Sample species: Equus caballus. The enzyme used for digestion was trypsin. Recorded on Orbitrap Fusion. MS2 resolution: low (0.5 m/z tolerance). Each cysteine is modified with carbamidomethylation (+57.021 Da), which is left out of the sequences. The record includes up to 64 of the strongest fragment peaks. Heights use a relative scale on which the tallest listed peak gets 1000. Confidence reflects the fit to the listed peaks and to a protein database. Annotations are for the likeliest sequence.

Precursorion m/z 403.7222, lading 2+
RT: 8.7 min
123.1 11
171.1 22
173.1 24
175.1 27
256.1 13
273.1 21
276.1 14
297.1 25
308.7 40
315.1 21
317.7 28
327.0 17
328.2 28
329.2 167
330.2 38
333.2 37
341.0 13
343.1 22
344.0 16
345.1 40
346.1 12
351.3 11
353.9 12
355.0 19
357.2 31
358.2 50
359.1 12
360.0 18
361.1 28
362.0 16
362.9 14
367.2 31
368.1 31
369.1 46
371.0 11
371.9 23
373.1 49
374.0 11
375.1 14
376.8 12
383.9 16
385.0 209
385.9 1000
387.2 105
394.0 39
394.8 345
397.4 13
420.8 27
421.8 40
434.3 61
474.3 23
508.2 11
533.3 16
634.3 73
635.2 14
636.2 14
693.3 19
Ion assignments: y1 (175.1) | y3 (333.2) | y4 (434.3) | y6 (634.3) | y6 2+ (317.7) | y7 2+ (368.1) | b2 (173.1) | b4 (373.1) | b5 (474.3) | y3-H2O (315.1) | parent-H2O 2+ (394.8) | b4 M+1 (374.0) | y6 M+1 (635.2)
Call: ATTVTGTR
Reliability: 0.99
Other contenders: none in contention
Mods: none
Calculated mass: 805.4294 Da
Precursor mass error: +0.6 ppm
Share of listed intensity explained: 24%
Bonds covered: 5 of 7
Protein: Plasminogen (PLG, P80010)
Organism: Equus caballus
Measured neutral mass: 805.430 Da
Residues the ladder does not order: T3-V4, G6-T7